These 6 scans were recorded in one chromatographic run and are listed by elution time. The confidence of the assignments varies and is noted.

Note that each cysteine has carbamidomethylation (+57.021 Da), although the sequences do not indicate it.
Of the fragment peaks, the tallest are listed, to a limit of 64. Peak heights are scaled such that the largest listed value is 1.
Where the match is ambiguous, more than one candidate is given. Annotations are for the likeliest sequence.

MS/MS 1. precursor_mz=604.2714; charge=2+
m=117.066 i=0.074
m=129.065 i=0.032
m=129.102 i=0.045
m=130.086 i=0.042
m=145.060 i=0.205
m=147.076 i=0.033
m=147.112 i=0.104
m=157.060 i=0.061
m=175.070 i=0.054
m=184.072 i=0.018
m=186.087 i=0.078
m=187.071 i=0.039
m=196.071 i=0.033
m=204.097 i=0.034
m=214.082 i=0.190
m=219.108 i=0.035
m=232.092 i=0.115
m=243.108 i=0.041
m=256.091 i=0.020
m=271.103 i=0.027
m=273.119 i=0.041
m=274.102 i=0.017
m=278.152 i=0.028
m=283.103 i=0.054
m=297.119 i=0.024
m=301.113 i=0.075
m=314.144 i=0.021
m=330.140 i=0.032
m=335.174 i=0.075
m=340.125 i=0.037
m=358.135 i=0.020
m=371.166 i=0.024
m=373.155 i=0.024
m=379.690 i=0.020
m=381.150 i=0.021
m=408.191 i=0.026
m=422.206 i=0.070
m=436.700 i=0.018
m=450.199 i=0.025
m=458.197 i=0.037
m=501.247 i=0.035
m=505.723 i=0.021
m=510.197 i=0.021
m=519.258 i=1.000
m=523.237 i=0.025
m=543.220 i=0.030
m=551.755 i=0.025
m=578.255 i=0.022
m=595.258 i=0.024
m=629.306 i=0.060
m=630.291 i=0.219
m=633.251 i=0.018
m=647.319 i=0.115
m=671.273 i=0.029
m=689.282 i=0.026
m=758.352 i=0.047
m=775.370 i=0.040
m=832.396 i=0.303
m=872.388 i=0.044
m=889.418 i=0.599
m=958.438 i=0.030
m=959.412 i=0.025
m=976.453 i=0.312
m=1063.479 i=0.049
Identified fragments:
117.066,a2
129.102,y1-H2O
130.086,y1-NH3
145.060,b2
147.076,internal-SS-CO
147.112,y1
157.060,internal-SS-H2O
175.070,internal-SS
186.087,internal-GQ
204.097,a3
214.082,b3-H2O
232.092,b3
243.108,internal-GGQ
278.152,y2
301.113,b4-H2O
314.144,internal-GQQ
330.140,internal-SGGQ
335.174,y3
358.135,b5-H2O
371.166,internal-GGQQ
373.155,internal-PSGM
408.191,y8-NH3^2+
422.206,y4
436.700,y9-NH3^2+
501.247,y5-H2O
519.258,y5
523.237,y11-H2O^2+
543.220,b7-H2O
551.755,y12-H2O^2+
629.306,y6-H2O
630.291,y6-NH3
647.319,y6
671.273,b8-H2O
689.282,b8
758.352,y7-NH3
775.370,y7
832.396,y8
872.388,y9-NH3
889.418,y9
958.438,y10-H2O
976.453,y10
1063.479,y11
Best candidate: SGSSGGQQPSGMK, almost certain, 99%
Precursor error: -1.4 ppm | Share of listed intensity explained: 88% | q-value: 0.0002

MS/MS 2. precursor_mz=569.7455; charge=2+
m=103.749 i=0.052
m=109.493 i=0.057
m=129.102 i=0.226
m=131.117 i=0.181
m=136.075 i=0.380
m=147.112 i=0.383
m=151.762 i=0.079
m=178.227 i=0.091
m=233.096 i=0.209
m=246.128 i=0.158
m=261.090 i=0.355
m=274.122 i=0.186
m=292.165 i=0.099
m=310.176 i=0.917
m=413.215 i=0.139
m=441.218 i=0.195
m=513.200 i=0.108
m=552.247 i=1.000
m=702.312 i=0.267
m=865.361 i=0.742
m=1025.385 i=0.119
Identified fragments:
129.102,y1-H2O
136.075,Y immonium
147.112,y1
246.128,a2
274.122,b2
413.215,y3
513.200,y8^2+
702.312,y6
865.361,y7
1025.385,y8
Best candidate: LCYSSDHEK, highly likely, 90%
Precursor error: +0.3 ppm | Share of listed intensity explained: 46% | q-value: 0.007

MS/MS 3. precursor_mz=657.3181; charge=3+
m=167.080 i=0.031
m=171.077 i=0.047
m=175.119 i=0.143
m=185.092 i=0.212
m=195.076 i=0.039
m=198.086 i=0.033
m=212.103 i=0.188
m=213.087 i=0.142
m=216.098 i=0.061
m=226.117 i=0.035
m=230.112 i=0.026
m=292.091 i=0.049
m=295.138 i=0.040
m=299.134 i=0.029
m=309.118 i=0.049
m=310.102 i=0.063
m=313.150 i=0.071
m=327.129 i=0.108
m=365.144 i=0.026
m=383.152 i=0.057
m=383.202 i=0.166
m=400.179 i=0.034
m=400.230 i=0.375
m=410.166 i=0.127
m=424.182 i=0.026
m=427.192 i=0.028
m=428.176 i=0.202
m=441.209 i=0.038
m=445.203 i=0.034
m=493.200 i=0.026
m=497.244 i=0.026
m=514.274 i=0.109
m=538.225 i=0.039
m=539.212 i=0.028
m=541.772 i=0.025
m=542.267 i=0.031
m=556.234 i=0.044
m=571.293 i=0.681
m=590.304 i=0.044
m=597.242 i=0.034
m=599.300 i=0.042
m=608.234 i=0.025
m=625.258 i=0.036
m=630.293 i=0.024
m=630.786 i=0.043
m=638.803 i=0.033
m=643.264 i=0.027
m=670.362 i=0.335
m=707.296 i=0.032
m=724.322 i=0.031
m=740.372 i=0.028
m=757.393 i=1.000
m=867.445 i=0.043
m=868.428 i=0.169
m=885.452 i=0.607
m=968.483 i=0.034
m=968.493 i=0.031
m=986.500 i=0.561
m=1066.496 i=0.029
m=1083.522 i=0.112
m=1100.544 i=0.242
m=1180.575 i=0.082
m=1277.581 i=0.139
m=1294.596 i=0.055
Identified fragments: none made
Best candidate: unknown

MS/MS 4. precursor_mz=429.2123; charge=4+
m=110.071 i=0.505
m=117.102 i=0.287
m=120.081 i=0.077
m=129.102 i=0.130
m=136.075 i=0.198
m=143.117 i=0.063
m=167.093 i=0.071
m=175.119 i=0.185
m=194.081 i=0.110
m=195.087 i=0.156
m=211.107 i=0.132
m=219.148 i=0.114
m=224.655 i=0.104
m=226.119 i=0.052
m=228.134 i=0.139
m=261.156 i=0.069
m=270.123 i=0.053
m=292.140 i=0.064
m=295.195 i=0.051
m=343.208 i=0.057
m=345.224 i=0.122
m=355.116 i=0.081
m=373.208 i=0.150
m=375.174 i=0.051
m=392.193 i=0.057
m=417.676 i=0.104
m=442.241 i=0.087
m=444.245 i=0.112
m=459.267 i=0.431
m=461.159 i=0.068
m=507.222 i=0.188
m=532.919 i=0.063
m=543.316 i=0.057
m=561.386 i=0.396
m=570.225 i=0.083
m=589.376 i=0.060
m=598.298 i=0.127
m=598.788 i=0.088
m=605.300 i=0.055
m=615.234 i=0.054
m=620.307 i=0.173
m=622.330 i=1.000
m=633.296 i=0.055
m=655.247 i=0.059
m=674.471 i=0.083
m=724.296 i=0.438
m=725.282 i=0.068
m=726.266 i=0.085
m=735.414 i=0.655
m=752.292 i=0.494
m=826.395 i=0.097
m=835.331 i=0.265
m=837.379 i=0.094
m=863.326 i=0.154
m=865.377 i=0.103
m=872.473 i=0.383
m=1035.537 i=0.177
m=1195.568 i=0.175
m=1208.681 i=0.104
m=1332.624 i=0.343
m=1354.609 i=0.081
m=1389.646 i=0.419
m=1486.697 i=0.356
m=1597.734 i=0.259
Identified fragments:
110.071,H immonium
136.075,Y immonium
167.093,internal-GH-CO
175.119,y1
195.087,internal-GH
211.107,b2-NH3
226.119,internal-QP
228.134,b2
292.140,internal-PGH
345.224,y3
355.116,internal-GHC
442.241,y4-NH3
459.267,y4
461.159,internal-HCY
605.300,y5-NH3
615.234,internal-PGHCY
622.330,y5
735.414,y6
752.292,internal-PGHCYH
872.473,y7
1035.537,y8
1195.568,y9
1332.624,y10
1389.646,y11
1486.697,y12
1597.734,y13-NH3
Best candidate: VQPGHCYHLYNGLR, almost certain, 99%
Precursor error: -0.3 ppm | Share of listed intensity explained: 60% | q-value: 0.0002

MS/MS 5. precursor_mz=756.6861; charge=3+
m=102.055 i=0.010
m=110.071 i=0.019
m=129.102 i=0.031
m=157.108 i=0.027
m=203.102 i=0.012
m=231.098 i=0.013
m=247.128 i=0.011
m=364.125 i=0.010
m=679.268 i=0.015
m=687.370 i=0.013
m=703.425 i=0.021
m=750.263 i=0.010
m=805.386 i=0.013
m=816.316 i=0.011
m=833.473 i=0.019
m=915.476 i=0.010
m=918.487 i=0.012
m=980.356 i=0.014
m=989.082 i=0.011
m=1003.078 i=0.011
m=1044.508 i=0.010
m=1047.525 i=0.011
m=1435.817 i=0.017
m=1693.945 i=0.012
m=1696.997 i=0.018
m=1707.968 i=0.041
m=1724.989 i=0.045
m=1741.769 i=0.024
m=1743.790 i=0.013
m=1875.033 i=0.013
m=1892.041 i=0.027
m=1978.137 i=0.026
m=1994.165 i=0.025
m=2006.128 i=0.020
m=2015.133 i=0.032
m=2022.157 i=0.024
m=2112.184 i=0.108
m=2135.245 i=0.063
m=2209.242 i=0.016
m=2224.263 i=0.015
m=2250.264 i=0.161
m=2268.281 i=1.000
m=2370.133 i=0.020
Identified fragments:
102.055,E immonium
110.071,H immonium
129.102,y1-H2O
364.125,b3
750.263,b6
805.386,y6
918.487,y7
980.356,b8
1047.525,y8
Best candidate: (-17.03)-QDHEQETEKLELEIQQCK, highly likely, 90%
Precursor error: -0.5 ppm | Share of listed intensity explained: 6% | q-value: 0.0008

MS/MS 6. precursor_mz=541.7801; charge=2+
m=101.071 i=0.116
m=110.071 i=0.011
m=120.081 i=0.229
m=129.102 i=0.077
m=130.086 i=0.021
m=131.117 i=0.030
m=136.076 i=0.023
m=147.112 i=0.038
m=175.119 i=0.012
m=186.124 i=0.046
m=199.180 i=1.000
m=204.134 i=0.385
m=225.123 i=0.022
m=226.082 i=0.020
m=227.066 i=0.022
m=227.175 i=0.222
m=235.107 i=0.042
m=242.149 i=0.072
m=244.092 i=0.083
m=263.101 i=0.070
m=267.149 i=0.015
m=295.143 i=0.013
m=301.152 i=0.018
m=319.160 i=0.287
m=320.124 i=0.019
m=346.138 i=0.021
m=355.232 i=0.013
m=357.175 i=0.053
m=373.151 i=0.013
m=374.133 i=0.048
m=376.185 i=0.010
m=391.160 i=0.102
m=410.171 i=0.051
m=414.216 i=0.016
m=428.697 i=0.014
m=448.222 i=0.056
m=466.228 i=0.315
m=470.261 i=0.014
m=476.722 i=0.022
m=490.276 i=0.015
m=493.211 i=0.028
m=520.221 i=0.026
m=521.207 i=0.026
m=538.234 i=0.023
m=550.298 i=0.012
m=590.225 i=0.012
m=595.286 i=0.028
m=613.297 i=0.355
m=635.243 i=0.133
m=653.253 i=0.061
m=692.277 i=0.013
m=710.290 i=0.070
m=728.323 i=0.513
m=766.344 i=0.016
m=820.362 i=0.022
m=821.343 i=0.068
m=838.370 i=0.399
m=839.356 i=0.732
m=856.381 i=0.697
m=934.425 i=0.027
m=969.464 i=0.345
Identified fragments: none made
Best candidate: no peptide assigned

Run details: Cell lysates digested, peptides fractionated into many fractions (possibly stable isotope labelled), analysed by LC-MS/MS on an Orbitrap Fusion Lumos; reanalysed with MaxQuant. The sample: material: cells. Digestion enzyme: trypsin. Analysis was carried out on Orbitrap Fusion Lumos.